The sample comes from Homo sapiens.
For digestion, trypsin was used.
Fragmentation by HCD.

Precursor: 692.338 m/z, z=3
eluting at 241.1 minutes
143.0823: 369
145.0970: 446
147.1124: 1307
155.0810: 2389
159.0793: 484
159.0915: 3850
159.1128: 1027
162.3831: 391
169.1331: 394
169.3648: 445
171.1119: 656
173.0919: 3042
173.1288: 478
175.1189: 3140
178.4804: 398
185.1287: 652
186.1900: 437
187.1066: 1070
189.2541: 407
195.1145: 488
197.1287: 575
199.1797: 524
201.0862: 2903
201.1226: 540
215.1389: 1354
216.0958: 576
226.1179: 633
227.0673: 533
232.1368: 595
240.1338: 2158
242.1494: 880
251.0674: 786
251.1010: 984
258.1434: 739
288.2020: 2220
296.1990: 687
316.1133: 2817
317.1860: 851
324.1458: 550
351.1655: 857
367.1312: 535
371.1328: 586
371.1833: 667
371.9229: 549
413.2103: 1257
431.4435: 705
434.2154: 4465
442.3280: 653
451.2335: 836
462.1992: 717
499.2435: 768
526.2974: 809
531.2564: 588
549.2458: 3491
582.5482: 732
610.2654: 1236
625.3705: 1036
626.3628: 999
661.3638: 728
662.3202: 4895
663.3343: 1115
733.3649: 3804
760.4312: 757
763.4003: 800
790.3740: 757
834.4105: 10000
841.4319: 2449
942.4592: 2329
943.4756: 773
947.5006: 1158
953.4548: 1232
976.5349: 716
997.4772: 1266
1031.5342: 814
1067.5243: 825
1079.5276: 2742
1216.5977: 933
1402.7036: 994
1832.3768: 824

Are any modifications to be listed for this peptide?
Yes. To be listed: cyclisation to pyroglutamate on the N-terminus.

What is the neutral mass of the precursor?
The calculation (m/z − 1.00728) × 3 returns 2073.992 Da.

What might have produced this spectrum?
[Gln->pyro-Glu]-QKMQQLEQMLTALDQMR
How sure: 0.99

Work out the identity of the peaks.
m/z 175.1189: y1
m/z 240.1338: b2
m/z 434.2154: y3
m/z 499.2435: b8(2+)
m/z 531.2564: y9-17(2+)
m/z 549.2458: y4
m/z 610.2654: b5-17
m/z 662.3202: y5
m/z 733.3649: y6
m/z 834.4105: y7
m/z 947.5006: y8
m/z 997.4772: b8

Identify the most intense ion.
The m/z 834.4105 peak is y7, meaning the last 7 residues (TALDQMR), charge 1+.